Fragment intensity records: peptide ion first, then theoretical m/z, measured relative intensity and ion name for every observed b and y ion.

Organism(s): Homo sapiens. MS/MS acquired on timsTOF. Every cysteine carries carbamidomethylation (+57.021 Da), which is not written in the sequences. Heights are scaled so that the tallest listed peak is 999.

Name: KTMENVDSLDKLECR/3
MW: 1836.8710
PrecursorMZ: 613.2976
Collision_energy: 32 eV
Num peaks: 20
335.150 629 y2
464.192 509 y3
490.233 379 b4
510.761 980 y8²⁺
577.276 546 y4
604.276 361 b5
617.808 999 y10²⁺
674.830 527 y11²⁺
687.850 786 b12²⁺
705.371 416 y5
739.351 592 y12²⁺
804.871 666 y13²⁺
818.371 240 b7
820.398 120 y6
855.395 823 y14²⁺
905.403 444 b8
933.482 500 y7
1020.514 500 y8
1133.514 102 b10
1135.541 851 y9

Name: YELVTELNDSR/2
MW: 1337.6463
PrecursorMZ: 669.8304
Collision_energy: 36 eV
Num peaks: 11
262.151 557 y2
293.113 570 b2
377.178 684 y3
406.197 469 b3
491.221 999 y4
604.305 295 y5
606.313 510 b5
733.348 141 y6
834.395 516 y7
933.464 355 y8
1046.548 429 y9

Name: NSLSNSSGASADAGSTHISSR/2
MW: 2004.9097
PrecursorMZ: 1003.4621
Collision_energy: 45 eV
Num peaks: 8
462.267 609 y4
599.326 470 y5
603.273 420 b6
700.374 999 y6
818.364 500 b9
915.464 689 y9
1188.560 410 y12
1316.619 480 y14

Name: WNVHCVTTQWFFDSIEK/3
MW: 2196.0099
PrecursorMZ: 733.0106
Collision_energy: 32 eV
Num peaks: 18
369.687 428 y6²⁺
443.221 657 y7²⁺
476.271 514 y4
536.261 999 y8²⁺
537.257 552 b4
563.759 875 b9²⁺
591.298 599 y5
656.798 647 b10²⁺
697.287 371 b5
701.338 590 y11²⁺
730.332 523 b11²⁺
738.367 438 y6
796.356 466 b6
885.435 685 y7
897.404 247 b7
1025.959 523 b16²⁺
1071.515 219 y8
1126.510 761 b9

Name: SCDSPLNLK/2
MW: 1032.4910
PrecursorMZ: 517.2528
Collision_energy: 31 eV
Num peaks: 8
260.197 999 y2
363.097 456 b3
374.240 489 y3
450.129 489 b4
547.182 934 b5
584.377 901 y5
671.409 619 y6
786.436 456 y7

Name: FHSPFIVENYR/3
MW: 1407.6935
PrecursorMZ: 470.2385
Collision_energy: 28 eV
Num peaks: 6
285.135 813 b2
372.167 999 b3
452.225 480 y3
581.268 764 y4
616.288 460 b5
680.336 255 y5